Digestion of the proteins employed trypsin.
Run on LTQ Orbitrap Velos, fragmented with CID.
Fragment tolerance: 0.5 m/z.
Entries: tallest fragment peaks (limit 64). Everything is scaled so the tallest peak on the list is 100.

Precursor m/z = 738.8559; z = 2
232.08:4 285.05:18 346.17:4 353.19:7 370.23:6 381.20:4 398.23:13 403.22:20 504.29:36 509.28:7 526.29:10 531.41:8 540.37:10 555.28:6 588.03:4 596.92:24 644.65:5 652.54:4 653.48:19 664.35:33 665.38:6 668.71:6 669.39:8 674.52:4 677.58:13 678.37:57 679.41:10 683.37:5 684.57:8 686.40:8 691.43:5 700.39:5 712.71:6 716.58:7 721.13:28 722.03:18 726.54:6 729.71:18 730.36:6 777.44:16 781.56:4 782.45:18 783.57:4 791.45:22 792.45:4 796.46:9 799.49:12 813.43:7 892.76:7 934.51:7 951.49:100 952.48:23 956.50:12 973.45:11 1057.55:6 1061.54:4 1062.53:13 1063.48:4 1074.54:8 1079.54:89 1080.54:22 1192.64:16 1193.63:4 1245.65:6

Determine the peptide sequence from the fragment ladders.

The 2+ precursor at m/z 738.8559 corresponds to a neutral mass of 1475.697 Da.

The y series goes from the C-terminus, and its starting value is water plus a proton (19.018):
y2 232.08: +213.06 = possibly G + R, or N + V
y3 346.17: +114.09 = N
y4 403.22: +57.05 = G
y5 504.29: +101.07 = T
y? 678.37: +174.08 = possibly S + S
y? 791.45: +113.08 = L/I
y? 951.49: +160.04 = C(+57.02)
y? 1079.54: +128.05 = K/Q
y? 1192.64: +113.10 = L/I
From the last y ion to the whole peptide (MH+): 284.06 = possibly F + H, or H + M(+15.99), or K/Q + R

We read the b series from the N-terminus, starting from a proton (1.007):
b? 398.23: +397.22 = unidentified residues
b? 526.29: +128.06 = K/Q
b? 686.40: +160.11 = C(+57.02)
b? 799.49: +113.09 = L/I
b? 973.45: +173.96 = possibly S + S
b? 1074.54: +101.09 = T
b? 1245.65: +171.11 = possibly G + N
From: last b ion; to: whole peptide (MH+ - H2O); difference: 213.04 = possibly G + R, or N + V

The steps fix [gap 284.06]L(K/Q)C[Carbamidomethyl]L[gap 173.96]TGN[gap 213.06], where a mass stands for residues that they leave open. L is written for L/I.

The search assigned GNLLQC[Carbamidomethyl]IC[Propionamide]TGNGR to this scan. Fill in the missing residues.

284.06 = GNL (calculated 284.148)
173.96 = C[Propionamide] (calculated 174.046)
213.06 = GR (calculated 213.123)
Calculated mass 1475.697 Da; observed 1475.697 Da.

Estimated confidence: 90%
Peaks accounted for: y2 at 232.08, y3 at 346.17, y4 at 403.22, y5 at 504.29, y6 at 678.37, y7 at 791.45, y8 at 951.49, y9 at 1079.54, y9++ at 540.37, y10 at 1192.64, y10++ at 596.92, y11++ at 653.48, b4 at 398.23, b5 at 526.29, b6 at 686.40, b7 at 799.49, b8 at 973.45, b9 at 1074.54, b11 at 1245.65, y8-NH3 at 934.51, y9-H2O at 1061.54, y9-NH3 at 1062.53, y9-H2O++ at 531.41, b4-NH3 at 381.20, b5-NH3 at 509.28, b6-NH3 at 669.39, b7-H2O at 781.56, b7-NH3 at 782.45, b8-NH3 at 956.50, b9-NH3 at 1057.55, a4 at 370.23, precursor-H2O++ at 729.71, y6 13C at 679.41, b7-NH3 13C at 783.57, y7 13C at 792.45, y8 13C at 952.48, y9-NH3 13C at 1063.48, y9 13C at 1080.54, y10 13C at 1193.63